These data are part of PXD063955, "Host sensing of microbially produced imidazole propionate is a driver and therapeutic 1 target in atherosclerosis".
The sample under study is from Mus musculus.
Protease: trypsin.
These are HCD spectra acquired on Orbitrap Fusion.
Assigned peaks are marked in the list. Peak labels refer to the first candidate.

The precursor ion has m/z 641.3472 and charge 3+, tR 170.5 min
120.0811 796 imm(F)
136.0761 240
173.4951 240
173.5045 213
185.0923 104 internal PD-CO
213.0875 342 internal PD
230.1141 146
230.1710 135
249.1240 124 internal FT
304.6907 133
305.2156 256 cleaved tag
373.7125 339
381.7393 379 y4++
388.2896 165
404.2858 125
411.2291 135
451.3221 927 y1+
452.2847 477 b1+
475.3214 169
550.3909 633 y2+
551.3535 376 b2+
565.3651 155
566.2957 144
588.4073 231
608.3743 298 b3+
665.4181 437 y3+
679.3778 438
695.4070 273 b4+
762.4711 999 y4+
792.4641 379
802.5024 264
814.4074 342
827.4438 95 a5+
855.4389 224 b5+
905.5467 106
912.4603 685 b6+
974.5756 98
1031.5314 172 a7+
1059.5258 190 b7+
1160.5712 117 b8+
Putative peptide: [+304.2071]-FVGSC[+57.0215]GFTPDVK[+304.2071]
ID confidence: 0.99
Close rivals: none close
Modifications: a TMTpro tag on the N-terminus, carbamidomethylation on C5 and a TMTpro tag on K12; Chemical formula: C75[13C]14H138N16[15N]4O24S; Mass error: -3.5 ppm; Explained intensity: 65%; Backbone bonds with an ion: 11 of 11; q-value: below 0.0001; Protein match: Transducin beta-like protein 2 (Tbl2, Q9R099); Location: 239-250; Protein's organism: Mus musculus; Precursor neutral mass: 1921.020 Da; Order not fixed by the main ion series: none